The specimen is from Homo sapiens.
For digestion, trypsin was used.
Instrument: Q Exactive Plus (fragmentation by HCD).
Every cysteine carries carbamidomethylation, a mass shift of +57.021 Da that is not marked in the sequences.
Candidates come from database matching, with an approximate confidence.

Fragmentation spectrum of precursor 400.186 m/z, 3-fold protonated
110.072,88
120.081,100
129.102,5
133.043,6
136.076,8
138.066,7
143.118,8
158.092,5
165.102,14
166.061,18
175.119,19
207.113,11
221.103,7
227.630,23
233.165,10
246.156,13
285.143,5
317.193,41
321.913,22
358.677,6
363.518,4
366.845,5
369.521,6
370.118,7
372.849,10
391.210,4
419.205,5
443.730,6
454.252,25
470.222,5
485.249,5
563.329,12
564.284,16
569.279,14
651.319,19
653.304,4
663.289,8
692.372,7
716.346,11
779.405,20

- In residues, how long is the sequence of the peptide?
  10 residues.

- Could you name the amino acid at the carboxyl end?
  Arginine, R.

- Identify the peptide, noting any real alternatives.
  1. (+27.99)-HM(+15.99)GLFDHAAR (confidence 90%)

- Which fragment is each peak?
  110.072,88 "imm(H)"
120.081,100 "imm(F)"
129.102,5 "unassigned"
133.043,6 "unassigned"
136.076,8 "unassigned"
138.066,7 "a1"
143.118,8 "unassigned"
158.092,5 "y1-NH3"
165.102,14 "unassigned"
166.061,18 "b1"
175.119,19 "y1"
207.113,11 "unassigned"
221.103,7 "unassigned"
227.630,23 "y4^2+"
233.165,10 "unassigned"
246.156,13 "y2"
285.143,5 "y5^2+"
317.193,41 "y3"
321.913,22 "unassigned"
358.677,6 "y6^2+"
363.518,4 "unassigned"
366.845,5 "unassigned"
369.521,6 "unassigned"
370.118,7 "b3"
372.849,10 "unassigned"
391.210,4 "unassigned"
419.205,5 "b4-CH4SO"
443.730,6 "y8^2+"
454.252,25 "y4"
470.222,5 "unassigned"
485.249,5 "unassigned"
563.329,12 "unassigned"
564.284,16 "unassigned"
569.279,14 "y5"
651.319,19 "unassigned"
653.304,4 "unassigned"
663.289,8 "unassigned"
692.372,7 "unassigned"
716.346,11 "y6"
779.405,20 "unassigned"

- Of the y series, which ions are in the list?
  y1, y2, y3, y4, y5, y6 and y8.

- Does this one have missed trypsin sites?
  Zero missed sites.

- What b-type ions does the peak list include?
  b1 and b3.